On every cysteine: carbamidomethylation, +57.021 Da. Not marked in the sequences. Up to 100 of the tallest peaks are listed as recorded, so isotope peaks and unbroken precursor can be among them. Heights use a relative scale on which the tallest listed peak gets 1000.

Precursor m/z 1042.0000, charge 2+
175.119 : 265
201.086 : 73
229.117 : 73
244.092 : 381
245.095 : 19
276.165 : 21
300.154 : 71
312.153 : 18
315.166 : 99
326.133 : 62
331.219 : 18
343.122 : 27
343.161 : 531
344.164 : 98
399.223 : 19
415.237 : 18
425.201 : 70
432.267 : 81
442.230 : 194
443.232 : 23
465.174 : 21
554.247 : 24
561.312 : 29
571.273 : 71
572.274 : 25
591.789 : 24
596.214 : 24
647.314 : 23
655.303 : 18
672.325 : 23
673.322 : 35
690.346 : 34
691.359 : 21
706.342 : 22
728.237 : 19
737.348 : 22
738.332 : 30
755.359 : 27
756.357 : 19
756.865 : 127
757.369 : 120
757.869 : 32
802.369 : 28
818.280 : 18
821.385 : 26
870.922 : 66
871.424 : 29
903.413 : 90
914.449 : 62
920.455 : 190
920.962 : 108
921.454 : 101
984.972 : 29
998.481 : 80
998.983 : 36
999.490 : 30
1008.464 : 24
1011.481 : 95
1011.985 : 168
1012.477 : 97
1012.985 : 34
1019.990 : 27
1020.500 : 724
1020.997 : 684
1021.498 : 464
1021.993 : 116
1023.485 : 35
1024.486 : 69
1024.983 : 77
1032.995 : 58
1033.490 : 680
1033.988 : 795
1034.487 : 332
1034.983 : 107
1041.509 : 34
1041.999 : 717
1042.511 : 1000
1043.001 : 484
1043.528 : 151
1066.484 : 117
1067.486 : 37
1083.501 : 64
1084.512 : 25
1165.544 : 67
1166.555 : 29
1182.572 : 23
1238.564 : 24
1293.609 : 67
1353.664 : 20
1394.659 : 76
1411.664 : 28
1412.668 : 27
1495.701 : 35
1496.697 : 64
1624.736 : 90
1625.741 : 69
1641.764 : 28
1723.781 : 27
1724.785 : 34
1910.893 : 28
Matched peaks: [(1033.99, "parent-NH3^2 iso1"), (1042.00, "parent^2"), (1033.49, "parent-NH3^2"), (343.16, "b3"), (244.09, "b2"), (1034.49, "parent-NH3^2 iso2"), (175.12, "y1"), (442.23, "b4"), (920.46, "y7"), (756.87, "y12^2"), (757.37, "y12^2 iso1"), (1066.48, "y8-NH3"), (1034.98, "parent-NH3^2 iso3"), (921.45, "y7 iso1"), (315.17, "a3"), (344.16, "b3 iso1"), (1624.74, "y13-NH3"), (903.41, "y7-NH3"), (432.27, "y3"), (1394.66, "y11-NH3"), (229.12, "internal-EV"), (571.27, "b5"), (1625.74, "y13-NH3 iso1"), (1165.54, "y9-NH3"), (1293.61, "y10-NH3"), (870.92, "y14^2"), (1083.50, "y8"), (1033.00, "parent-H2O^2"), (1067.49, "y8-NH3 iso1"), (1495.70, "y12-NH3"), (673.32, "y5-NH3"), (690.35, "y5"), (757.87, "y12^2 iso2"), (984.97, "y16^2"), (871.42, "y14^2 iso1"), (1166.56, "y9-NH3 iso1"), (561.31, "y4"), (1641.76, "y13"), (1411.66, "y11"), (802.37, "y6-NH3"), (755.36, "b7-H2O"), (1412.67, "y11 iso1"), (821.39, "y13^2"), (1084.51, "y8 iso1"), (572.27, "b5 iso1"), (591.79, "y9^2"), (647.31, "y10-NH3^2"), (443.23, "b4 iso1"), (1182.57, "y9"), (672.33, "b6"), (706.34, "y11^2"), (245.10, "b2 iso1"), (756.36, "b7-H2O iso1"), (415.24, "y3-NH3"), (331.22, "y2")]
Sequence: (carb)-AEVVETTQVYTEEETRR
Confidence: 0.99
Other contenders: none in contention
PTMs: carbamylation on the N-terminus
Molecular formula: C86H139N25O35
Calculated mass: 2081.9865 Da
Precursor error: -0.5 ppm
Share of listed intensity explained: 55%
Bonds covered: 14 of 16
Organism: Homo sapiens
Precursor neutral mass: 2081.985 Da
Order not fixed by the main ion series: T7-Q8, T11-E12

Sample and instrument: Biological source: Homo sapiens. Conditions of this sample: material: lung tissue; clinical group: adjacent non-tumor lung; method: label-free LC-MS/MS, Q Exactive, basic reversed-phase fractionation; fraction: bRPLC fraction 11. Enzyme used for proteolysis: trypsin. Method used for fragmentation: HCD.